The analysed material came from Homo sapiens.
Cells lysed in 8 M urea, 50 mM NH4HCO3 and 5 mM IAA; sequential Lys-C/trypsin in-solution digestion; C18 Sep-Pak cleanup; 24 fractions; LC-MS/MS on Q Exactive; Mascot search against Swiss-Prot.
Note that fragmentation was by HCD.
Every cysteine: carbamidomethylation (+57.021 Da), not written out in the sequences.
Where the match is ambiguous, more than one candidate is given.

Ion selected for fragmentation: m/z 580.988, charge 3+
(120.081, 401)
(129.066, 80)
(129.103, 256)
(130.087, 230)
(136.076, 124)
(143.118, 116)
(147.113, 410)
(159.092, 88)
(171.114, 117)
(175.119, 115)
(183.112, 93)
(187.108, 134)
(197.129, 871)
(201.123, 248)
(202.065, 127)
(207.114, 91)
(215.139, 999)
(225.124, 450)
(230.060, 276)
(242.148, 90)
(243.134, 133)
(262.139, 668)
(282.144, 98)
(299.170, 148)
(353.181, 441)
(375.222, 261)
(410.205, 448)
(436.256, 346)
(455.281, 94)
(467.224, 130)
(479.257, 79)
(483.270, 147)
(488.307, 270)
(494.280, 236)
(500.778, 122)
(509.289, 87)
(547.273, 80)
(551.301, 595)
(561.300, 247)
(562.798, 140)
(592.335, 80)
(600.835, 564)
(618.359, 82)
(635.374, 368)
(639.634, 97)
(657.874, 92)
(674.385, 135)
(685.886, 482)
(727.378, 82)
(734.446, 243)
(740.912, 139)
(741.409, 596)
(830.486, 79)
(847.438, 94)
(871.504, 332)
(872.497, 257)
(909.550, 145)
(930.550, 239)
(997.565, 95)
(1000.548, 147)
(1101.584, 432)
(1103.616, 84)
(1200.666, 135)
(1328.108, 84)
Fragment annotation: 120.081 immonium F, 129.103 y1-H2O, 130.087 y1-NH3, 143.118 int. GL-CO, 147.113 y1, 171.114 int. GL, 183.112 int. VT-H2O, 201.123 int. VT, 215.139 a2, 225.124 b2-H2O, 242.148 int. LQ, 243.134 b2, 262.139 y2, 299.170 int. LQG, 353.181 b3-H2O, 375.222 y3, 410.205 b4-H2O, 436.256 y7++, 467.224 int. VTEH, 488.307 y4, 500.778 y8++, 551.301 y9++, 600.835 y10++, 635.374 y5, 685.886 y12++, 734.446 y6, 740.912 y13-H2O++, 741.409 b7, 871.504 y7, 1000.548 y8, 1101.584 y9, 1200.666 y10
Candidate peptides:
#1 ELQGLVTEHVFLLDK, probability 99%
Modifications: none
Monoisotopic mass: 1739.9458 Da
Share of listed intensity explained: 69%
Backbone bonds with an ion: 12 of 14
From protein: E3 ubiquitin-protein ligase RNF213 (RNF213, Q63HN8)
Residues: 3943-3957
Protein's organism: Homo sapiens
Observed mass: 1739.942 Da